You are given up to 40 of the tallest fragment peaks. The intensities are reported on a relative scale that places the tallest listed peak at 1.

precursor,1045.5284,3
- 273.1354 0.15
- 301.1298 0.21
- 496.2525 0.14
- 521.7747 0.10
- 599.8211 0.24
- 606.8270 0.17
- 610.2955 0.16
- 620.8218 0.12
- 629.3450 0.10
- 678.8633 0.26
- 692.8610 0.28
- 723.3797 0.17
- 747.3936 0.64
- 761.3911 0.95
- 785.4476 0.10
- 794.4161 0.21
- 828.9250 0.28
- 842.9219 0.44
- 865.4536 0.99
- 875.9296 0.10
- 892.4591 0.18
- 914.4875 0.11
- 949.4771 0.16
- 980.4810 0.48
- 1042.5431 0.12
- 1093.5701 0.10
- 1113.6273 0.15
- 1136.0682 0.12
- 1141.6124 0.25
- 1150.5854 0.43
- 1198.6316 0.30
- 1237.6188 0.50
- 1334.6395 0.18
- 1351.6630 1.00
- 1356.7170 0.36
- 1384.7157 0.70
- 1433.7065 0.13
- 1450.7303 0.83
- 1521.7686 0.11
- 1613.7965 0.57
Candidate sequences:
1. [Gln->pyro-Glu]-QAVPLHREQVGWHYVNSGIDAALNGTYR	confident
Modified residues: cyclisation to pyroglutamate on the N-terminus
Theoretical neutral mass: 3133.5482 Da
Share of listed intensity explained: 86%
Protein: Putative Nitrite oxidoreductase, alpha subunit (NITMOv2_4538, A0A0K2GJY5)
Location: 441-468
Fragment matches:
- 273.1354 0.15 (int HY-CO)
- 301.1298 0.21 (int HY)
- 496.2525 0.14 (y(4))
- 521.7747 0.10 (b(9)^2)
- 599.8211 0.24 (b(11)^2)
- 606.8270 0.17 (unknown)
- 610.2955 0.16 (y(5))
- 620.8218 0.12 (unknown)
- 629.3450 0.10 (b(6))
- 678.8633 0.26 (unknown)
- 692.8610 0.28 (b(12)^2)
- 723.3797 0.17 (y(6))
- 747.3936 0.64 (unknown)
- 761.3911 0.95 (b(13)^2)
- 785.4476 0.10 (b(7))
- 794.4161 0.21 (y(7))
- 828.9250 0.28 (unknown)
- 842.9219 0.44 (b(14)^2)
- 865.4536 0.99 (y(8))
- 875.9296 0.10 (y(16)^2)
- 892.4591 0.18 (b(15)^2)
- 914.4875 0.11 (b(8))
- 949.4771 0.16 (b(16)^2)
- 980.4810 0.48 (y(9))
- 1042.5431 0.12 (b(9))
- 1093.5701 0.10 (y(10))
- 1113.6273 0.15 (unknown)
- 1136.0682 0.12 (unknown)
- 1141.6124 0.25 (b(10))
- 1150.5854 0.43 (y(11))
- 1198.6316 0.30 (b(11))
- 1237.6188 0.50 (y(12))
- 1334.6395 0.18 (y(13)-NH3)
- 1351.6630 1.00 (y(13))
- 1356.7170 0.36 (a(12))
- 1384.7157 0.70 (b(12))
- 1433.7065 0.13 (y(14)-NH3)
- 1450.7303 0.83 (y(14))
- 1521.7686 0.11 (b(13))
- 1613.7965 0.57 (y(15))

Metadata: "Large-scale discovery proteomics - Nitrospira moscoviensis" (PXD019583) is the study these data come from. Taxonomy: Nitrospira moscoviensis. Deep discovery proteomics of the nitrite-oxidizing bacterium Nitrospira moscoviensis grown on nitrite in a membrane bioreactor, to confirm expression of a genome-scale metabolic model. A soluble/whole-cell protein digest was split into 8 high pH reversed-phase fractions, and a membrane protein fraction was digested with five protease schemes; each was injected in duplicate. Experimental condition: strain: M-1; genome: NZ_CP011801.1; material: cells; medium: NOB mineral salts medium with nitrite; setting: membrane bioreactor, steady state; extract: membrane protein fraction (DDM solubilised). Proteolytic enzyme: trypsin. Instrument of acquisition: Q Exactive.